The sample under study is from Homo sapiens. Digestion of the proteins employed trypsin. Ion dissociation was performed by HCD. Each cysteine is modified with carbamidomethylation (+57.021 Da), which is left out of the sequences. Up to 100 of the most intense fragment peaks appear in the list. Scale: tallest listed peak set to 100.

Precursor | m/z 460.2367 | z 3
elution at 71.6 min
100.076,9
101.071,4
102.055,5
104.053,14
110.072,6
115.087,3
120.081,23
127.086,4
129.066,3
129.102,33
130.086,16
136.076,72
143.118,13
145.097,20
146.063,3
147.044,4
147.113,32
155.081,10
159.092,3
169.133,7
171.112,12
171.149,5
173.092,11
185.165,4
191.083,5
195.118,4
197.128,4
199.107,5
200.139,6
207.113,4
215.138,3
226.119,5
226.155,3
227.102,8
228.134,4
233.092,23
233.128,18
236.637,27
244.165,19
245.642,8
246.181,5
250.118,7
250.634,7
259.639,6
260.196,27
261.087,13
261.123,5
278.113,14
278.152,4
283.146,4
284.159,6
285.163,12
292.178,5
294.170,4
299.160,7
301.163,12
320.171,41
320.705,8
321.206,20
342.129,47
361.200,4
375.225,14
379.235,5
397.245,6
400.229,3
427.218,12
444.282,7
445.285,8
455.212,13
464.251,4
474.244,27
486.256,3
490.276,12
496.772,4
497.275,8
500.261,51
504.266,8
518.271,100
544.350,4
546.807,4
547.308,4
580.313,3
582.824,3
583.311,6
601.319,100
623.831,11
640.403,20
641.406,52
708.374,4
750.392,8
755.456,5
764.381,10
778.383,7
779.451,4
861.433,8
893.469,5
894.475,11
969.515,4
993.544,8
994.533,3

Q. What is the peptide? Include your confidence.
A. RYPTPYPEDLK
Match probability: 99%

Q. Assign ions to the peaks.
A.
147.11,y1
260.20,y2
375.23,y3
504.27,y4
601.32,y5
301.16,y5++
764.38,y6
861.43,y7
320.17,b2
518.27,b4
259.64,b4++
778.38,b6
129.10,y1-H2O
130.09,y1-NH3
486.26,y4-H2O
583.31,y5-H2O
500.26,b4-H2O
250.63,b4-H2O++
299.16,b5-H2O++
292.18,a2
490.28,a4
750.39,a6
171.11,int. PT-CO
199.11,int. PT
227.10,int. PE
233.13,int. YP-CO
261.12,int. YP
342.13,int. PED
455.21,int. PEDL
102.06,imm. E
136.08,imm. Y

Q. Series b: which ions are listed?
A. b2, b4 and b6.

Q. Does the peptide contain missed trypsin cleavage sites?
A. The chain stayed uncut after R1, which makes 1.

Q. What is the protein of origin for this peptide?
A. Leucine-rich repeat-containing protein 7 (LRRC7, Q96NW7), residues 567 to 577.